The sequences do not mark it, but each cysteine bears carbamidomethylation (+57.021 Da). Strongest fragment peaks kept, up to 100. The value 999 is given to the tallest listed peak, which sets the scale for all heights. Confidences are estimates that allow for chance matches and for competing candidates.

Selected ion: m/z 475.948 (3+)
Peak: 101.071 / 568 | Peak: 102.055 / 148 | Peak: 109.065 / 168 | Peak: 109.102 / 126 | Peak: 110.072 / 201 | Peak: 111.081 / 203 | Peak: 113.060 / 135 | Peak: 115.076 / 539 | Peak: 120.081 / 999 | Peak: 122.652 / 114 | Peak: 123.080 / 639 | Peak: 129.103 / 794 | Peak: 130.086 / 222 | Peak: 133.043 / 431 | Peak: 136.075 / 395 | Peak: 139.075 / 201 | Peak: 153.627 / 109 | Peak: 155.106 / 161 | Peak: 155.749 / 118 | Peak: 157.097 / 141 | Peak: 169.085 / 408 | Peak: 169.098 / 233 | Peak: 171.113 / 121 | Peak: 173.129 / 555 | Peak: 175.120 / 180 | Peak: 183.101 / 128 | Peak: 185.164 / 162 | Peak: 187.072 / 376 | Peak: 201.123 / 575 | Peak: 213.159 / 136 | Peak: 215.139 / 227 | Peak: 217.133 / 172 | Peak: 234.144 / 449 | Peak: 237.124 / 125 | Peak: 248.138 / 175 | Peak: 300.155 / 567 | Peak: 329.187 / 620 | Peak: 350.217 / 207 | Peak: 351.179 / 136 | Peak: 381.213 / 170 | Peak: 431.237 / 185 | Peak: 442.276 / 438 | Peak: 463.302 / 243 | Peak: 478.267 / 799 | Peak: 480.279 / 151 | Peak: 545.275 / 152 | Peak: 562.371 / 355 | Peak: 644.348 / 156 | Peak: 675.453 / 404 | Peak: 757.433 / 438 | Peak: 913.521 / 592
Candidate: LVHLVLLCPFSK
P(correct): 99%
Calculated mass: 1424.8214 Da
Intensity explained: 35%
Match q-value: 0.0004
Source protein: Divergent protein kinase domain 1B (Dipk1b, Q99ML4)
Position in protein: 7-18
Species: Mus musculus
Measured neutral mass: 1424.822 Da
Stretches of unproven order: L1-V2, L7-C8, S11-K12
Assigned peaks:
imm H: 110.072
imm F: 120.081
y1-H2O: 129.103
y1-NH3: 130.086
imm C(cam): 133.043
a2: 185.164
b2: 213.159
y2: 234.144
b3: 350.217
y3: 381.213
b4: 463.302
y4: 478.267
b5: 562.371
b6: 675.453

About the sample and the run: The origin of the sample is Mus musculus. Conditions of this sample: material: whole brain lysate immunoprecipitate; treatment: anti-Gαo IP, GTPγS; dose: 100 µM nucleotide; extract: gel plug in-gel tryptic digest. Digestion protease: trypsin. Run on Q Exactive Plus.